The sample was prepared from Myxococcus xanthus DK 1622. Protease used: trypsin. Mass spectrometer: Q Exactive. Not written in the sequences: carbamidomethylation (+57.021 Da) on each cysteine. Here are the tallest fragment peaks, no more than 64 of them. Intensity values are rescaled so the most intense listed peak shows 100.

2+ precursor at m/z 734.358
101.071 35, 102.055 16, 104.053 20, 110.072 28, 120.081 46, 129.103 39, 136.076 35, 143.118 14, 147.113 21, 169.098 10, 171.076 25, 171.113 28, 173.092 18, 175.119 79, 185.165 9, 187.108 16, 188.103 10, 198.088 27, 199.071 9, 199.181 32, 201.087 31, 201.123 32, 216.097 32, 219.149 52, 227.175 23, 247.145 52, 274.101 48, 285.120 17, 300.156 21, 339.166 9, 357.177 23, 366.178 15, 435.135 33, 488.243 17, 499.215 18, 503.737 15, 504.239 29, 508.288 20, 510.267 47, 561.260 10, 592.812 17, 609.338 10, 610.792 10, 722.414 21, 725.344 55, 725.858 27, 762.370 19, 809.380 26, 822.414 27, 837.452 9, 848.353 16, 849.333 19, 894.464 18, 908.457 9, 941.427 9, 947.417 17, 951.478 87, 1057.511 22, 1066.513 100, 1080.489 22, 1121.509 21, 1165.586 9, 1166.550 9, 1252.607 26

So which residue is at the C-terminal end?
Residue: arginine (R).

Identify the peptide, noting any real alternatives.
QSSVDGGDLVTFSR
Posterior probability: 99%

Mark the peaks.
101.071,a(1)
120.081,immonium F
169.098,internal SV-H2O
175.119,y(1)
187.108,internal SV
188.103,a(2)
198.088,b(2)-H2O
199.071,b(2)-NH3
201.123,internal VT
216.097,b(2)
285.120,b(3)-H2O
499.215,b(5)-H2O
510.267,y(4)
609.338,y(5)
722.414,y(6)
725.344,precursor-H2O²⁺
837.452,y(7)
894.464,y(8)
941.427,b(10)-NH3
951.478,y(9)
1066.513,y(10)
1165.586,y(11)
1252.607,y(12)